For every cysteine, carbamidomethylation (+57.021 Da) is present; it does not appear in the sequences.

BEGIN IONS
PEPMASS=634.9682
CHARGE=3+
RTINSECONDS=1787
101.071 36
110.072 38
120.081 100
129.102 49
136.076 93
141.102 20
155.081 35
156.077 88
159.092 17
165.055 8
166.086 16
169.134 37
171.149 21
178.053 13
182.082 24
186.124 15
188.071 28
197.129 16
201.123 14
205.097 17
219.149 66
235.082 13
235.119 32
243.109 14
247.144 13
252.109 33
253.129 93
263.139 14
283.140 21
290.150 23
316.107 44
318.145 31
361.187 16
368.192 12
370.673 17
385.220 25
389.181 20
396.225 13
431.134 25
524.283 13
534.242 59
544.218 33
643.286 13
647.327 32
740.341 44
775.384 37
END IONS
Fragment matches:
156.077: y1+
316.107: y2+
431.134: y3+
544.218: y4+
643.286: y5+
740.341: y6+
370.673: y6++
252.109: b2+
534.242: b5+
647.327: b6+
775.384: b7+
235.082: b2-NH3+
283.140: int. PGQ
318.145: int. PGY
389.181: int. PGYA
396.225: int. PGQI
524.283: int. PGQIQ
101.071: immonium Q
110.072: immonium H
136.076: immonium Y
Match: NHPGQIQPGYAPVLDCH
Estimated confidence: 99%
Next best: -
Mods: only the fixed ones
Formula: C83H123N25O25S
Precursor error: -0.8 ppm
Explained intensity: 49%
Specificity: one end was not made by the enzyme

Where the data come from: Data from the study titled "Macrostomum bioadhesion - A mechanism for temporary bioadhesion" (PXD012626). The biological material was derived from Macrostomum lignano. Recorded for this sample: strain: DV1; material: adhesive footprints. enzyme=chymotrypsin. Instrument used: Q Exactive. Fragmentation used: HCD.